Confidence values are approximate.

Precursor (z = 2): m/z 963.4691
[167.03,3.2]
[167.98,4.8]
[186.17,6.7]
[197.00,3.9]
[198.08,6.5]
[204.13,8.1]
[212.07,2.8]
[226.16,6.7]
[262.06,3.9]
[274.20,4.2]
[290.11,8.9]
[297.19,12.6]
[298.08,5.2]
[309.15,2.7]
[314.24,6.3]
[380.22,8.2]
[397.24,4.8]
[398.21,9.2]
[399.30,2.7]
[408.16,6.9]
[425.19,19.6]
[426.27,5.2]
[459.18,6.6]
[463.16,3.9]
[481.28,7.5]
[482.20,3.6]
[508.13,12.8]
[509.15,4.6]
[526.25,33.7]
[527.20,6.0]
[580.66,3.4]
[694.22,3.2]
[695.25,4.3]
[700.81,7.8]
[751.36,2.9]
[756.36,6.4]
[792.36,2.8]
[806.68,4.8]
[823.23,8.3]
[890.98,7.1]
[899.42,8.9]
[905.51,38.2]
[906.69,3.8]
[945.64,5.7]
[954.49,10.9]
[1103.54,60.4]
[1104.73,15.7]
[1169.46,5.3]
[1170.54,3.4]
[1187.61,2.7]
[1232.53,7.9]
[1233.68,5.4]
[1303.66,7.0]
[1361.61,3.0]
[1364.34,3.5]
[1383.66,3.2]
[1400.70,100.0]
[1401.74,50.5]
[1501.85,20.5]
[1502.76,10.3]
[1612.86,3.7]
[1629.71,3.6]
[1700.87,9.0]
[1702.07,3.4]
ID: [+57.0215]-APAQTPAEPTPGYEVGQR
Conf.: 0.85
Molecular formula: C83H128N24O29
Calculated monoisotopic mass: 1924.9279 Da
Error: -2.2 ppm
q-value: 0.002
Source protein: Tuberin (TSC2, P49815)
Location: 1776-1793
Neutral mass: 1924.924 Da
Order taken from the database: P9-T10, P11-G12, Y13-E14, V15-R18
Assignments:
[167.03,3.2] (unknown)
[167.98,4.8] (unknown)
[186.17,6.7] (unknown)
[197.00,3.9] (unknown)
[198.08,6.5] (a2)
[204.13,8.1] (unknown)
[212.07,2.8] (unknown)
[226.16,6.7] (b2)
[262.06,3.9] (unknown)
[274.20,4.2] (unknown)
[290.11,8.9] (unknown)
[297.19,12.6] (b3)
[298.08,5.2] (unknown)
[309.15,2.7] (unknown)
[314.24,6.3] (unknown)
[380.22,8.2] (unknown)
[397.24,4.8] (a4)
[398.21,9.2] (unknown)
[399.30,2.7] (unknown)
[408.16,6.9] (b4-NH3)
[425.19,19.6] (b4)
[426.27,5.2] (b4 13C)
[459.18,6.6] (y4)
[463.16,3.9] (unknown)
[481.28,7.5] (unknown)
[482.20,3.6] (unknown)
[508.13,12.8] (b5-H2O)
[509.15,4.6] (unknown)
[526.25,33.7] (b5)
[527.20,6.0] (b5 13C)
[580.66,3.4] (unknown)
[694.22,3.2] (unknown)
[695.25,4.3] (unknown)
[700.81,7.8] (y13²⁺)
[751.36,2.9] (y6)
[756.36,6.4] (unknown)
[792.36,2.8] (unknown)
[806.68,4.8] (unknown)
[823.23,8.3] (b8)
[890.98,7.1] (unknown)
[899.42,8.9] (y17²⁺)
[905.51,38.2] (y8)
[906.69,3.8] (y8 13C)
[945.64,5.7] (unknown)
[954.49,10.9] (p-H2O²⁺)
[1103.54,60.4] (y10)
[1104.73,15.7] (y10 13C)
[1169.46,5.3] (unknown)
[1170.54,3.4] (unknown)
[1187.61,2.7] (unknown)
[1232.53,7.9] (y11)
[1233.68,5.4] (y11 13C)
[1303.66,7.0] (y12)
[1361.61,3.0] (unknown)
[1364.34,3.5] (unknown)
[1383.66,3.2] (y13-NH3)
[1400.70,100.0] (y13)
[1401.74,50.5] (y13 13C)
[1501.85,20.5] (y14)
[1502.76,10.3] (y14 13C)
[1612.86,3.7] (y15-NH3)
[1629.71,3.6] (y15)
[1700.87,9.0] (y16)
[1702.07,3.4] (y16 13C)

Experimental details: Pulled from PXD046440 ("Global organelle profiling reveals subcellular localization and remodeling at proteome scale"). Species in the dataset: Homo sapiens and Human coronavirus OC43. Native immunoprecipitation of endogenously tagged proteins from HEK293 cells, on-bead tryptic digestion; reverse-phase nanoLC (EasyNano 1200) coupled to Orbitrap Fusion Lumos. Conditions of this sample: strain: HEK293; material: cells. The digest was prepared with trypsin. Instrument: Orbitrap Fusion Lumos (fragmentation by HCD). Fragments were measured at unit resolution, so match them within 0.5 m/z.